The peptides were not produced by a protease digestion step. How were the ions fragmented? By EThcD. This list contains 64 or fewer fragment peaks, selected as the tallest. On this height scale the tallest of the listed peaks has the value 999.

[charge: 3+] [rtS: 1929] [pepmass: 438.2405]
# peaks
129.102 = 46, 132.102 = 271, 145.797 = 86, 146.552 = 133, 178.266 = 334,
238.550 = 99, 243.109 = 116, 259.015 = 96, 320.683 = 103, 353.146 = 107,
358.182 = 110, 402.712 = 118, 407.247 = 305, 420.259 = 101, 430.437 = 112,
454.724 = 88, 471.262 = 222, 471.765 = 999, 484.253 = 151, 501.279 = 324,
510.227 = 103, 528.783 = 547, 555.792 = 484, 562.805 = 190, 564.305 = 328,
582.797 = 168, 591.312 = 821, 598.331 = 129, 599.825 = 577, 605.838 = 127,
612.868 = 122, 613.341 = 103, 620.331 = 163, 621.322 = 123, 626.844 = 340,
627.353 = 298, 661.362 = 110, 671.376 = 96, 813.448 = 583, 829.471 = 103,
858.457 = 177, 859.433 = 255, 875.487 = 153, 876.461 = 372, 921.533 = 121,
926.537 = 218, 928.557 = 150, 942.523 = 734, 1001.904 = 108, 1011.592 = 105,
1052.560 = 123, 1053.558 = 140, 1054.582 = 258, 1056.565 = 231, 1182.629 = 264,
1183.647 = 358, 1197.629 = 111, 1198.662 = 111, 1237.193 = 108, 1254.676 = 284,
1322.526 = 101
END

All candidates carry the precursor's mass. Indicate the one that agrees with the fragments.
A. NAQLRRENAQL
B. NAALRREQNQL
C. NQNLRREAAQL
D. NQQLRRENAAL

D, namely NQQLRRENAAL.

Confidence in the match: 0.99
Annotated peaks: 132.10 -> y1, 243.11 -> b2, 320.68 -> b5 2+, 407.25 -> c6 2+, 471.77 -> c7 2+, 484.25 -> b4, 501.28 -> c4, 528.78 -> c8 2+, 555.79 -> b9 2+, 564.31 -> c9 2+, 582.80 -> b10-NH3 2+, 591.31 -> b10 2+, 599.83 -> y10 2+, 813.45 -> z7, 829.47 -> y7, 926.54 -> z8, 942.52 -> c7, 1054.58 -> z9, 1056.57 -> c8, 1182.63 -> z10, 1183.65 -> z10+H, 1197.63 -> c10-H, 1198.66 -> y10